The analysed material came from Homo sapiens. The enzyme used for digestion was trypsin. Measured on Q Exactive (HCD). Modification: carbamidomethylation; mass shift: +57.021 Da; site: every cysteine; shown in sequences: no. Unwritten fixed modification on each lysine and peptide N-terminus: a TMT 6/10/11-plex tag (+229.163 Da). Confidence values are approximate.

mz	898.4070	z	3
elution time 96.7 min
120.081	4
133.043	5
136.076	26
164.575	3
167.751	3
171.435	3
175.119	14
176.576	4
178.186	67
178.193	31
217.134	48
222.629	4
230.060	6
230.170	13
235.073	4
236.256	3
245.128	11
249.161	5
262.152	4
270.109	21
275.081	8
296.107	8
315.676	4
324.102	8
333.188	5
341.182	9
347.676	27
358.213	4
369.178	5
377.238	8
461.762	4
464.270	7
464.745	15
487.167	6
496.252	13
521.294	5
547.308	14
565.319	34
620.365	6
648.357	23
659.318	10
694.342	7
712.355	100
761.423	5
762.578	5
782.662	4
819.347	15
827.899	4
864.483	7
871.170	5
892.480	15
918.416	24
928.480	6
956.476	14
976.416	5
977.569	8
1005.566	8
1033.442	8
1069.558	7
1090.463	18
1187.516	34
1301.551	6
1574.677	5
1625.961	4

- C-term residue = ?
  Arginine, written R.

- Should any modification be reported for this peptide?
  Yes, record oxidation on M4.

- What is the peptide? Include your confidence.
  1. FSTM(ox)PFLYCNPGDVCYYASR [confident, 99%]

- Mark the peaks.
  imm. F	120.081
imm. C(cam)	133.043
imm. Y	136.076
y1+	175.119
whole tag	230.170
y2-NH3+	245.128
y2+	262.152
int PGD	270.109
int CN	275.081
int YC-CO	296.107
int YC	324.102
y3+	333.188
int PFL	358.213
int PGDV	369.178
b1+	377.238
b2+	464.270
int CYY	487.167
y4+	496.252
b3-H2O+	547.308
b3+	565.319
b4-CH4SO+	648.357
y5+	659.318
b4-H2O+	694.342
b4+	712.355
y6+	819.347
b6-CH4SO+	892.480
y7+	918.416
a6+	928.480
b6+	956.476
b7-CH4SO+	1005.566
y8+	1033.442
b7+	1069.558
y9+	1090.463
y10+	1187.516
y11+	1301.551

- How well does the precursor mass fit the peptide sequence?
  Since the calculated m/z is 898.4060, the error works out to +1.1 ppm.

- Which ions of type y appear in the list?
  y1, y2, y3, y4, y5, y6, y7, y8, y9, y10 and y11.

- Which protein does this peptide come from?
  Collagen alpha-2(IV) chain (COL4A2, P08572), residues 1541 to 1560.

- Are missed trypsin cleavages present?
  No.